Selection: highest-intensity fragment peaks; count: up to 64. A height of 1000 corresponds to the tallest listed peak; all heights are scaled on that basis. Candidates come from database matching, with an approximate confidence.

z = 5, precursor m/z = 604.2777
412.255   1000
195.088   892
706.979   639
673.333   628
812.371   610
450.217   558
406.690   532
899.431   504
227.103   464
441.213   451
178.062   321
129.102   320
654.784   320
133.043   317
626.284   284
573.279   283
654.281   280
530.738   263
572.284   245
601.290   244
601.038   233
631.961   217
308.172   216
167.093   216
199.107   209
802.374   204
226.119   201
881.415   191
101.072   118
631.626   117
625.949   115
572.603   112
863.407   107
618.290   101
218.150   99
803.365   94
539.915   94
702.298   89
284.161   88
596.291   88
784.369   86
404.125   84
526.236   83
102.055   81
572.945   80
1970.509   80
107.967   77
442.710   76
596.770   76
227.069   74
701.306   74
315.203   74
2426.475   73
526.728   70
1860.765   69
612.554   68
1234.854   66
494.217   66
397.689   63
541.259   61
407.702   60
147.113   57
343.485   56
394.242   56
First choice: GHIC[Carbamidomethyl]KTDPQGKPHC[Carbamidomethyl]VC[Carbamidomethyl]QDPETC[Carbamidomethyl]PPAK - 99%
Modifications: carbamidomethylation on C4, carbamidomethylation on C14, carbamidomethylation on C16 and carbamidomethylation on C22
Elemental formula: C124H197N39O41S4
Calculated monoisotopic mass: 3016.3412 Da
Matched intensity: 69%
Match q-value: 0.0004
Protein's organism: Mus musculus
Observed mass: 3016.352 Da
Order taken from the database: G1-H2, C4-K5, T6-D7, P8-C14, Q17-D18
Marked peaks: [(101.07, "immonium Q"), (102.06, "immonium E"), (129.10, "y1-H2O"), (133.04, "immonium C(cam)"), (147.11, "y1"), (167.09, "a2"), (195.09, "b2"), (199.11, "int. PE-CO"), (218.15, "y2"), (226.12, "int. PQ"), (227.10, "int. PE"), (308.17, "b3"), (315.20, "y3"), (394.24, "y4-H2O"), (397.69, "b7-H2O^2+"), (404.13, "int. C[Carbamidomethyl]QD"), (406.69, "b7^2+"), (412.26, "y4"), (441.21, "y8-H2O^2+"), (450.22, "y8^2+"), (494.22, "int. PHC[Carbamidomethyl]V"), (572.28, "y5"), (572.60, "b15^3+"), (596.29, "b5"), (625.95, "b16^3+"), (673.33, "y6"), (701.31, "y12^2+"), (706.98, "b18^3+"), (784.37, "y7-H2O"), (802.37, "y7"), (812.37, "b7"), (881.42, "y8-H2O"), (899.43, "y8")]

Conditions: Sample: Mus musculus. Sample details: material: cerebrospinal fluid; time: adult. Digestion of the proteins employed trypsin. Spectra from Q Exactive, fragmentation method HCD.